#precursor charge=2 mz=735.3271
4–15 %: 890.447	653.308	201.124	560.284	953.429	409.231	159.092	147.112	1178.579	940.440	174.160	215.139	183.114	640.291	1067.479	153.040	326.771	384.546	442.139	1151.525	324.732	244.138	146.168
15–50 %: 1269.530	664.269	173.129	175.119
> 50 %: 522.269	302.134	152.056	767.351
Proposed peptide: VTSDNWNMPYSR (0.99)
Elemental formula: C63H92N18O21S | Explained intensity: 49% | Bond coverage: 7 of 11 | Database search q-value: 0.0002 | Observed mass: 1468.640 Da
Peak assignments: 159.092 [immonium W], 173.129 [a2], 175.119 [y1], 183.114 [b2-18], 201.124 [b2], 244.138 [y2-18], 522.269 [y4], 653.308 [y5], 767.351 [y6], 953.429 [y7], 1067.479 [y8], 1269.530 [y10]

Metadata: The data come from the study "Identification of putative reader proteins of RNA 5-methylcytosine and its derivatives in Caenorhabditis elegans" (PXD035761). Biological source: Caenorhabditis elegans. Sample details: material: whole worm lysate, RNA bait pulldown; time: gravid adult; medium: NGM plates with E. coli HB101. Peptides were generated by digestion with trypsin. Spectra were acquired on Q Exactive. The peak lists were processed by MaxQuant, which moves fragments of known charge to their 1+ m/z.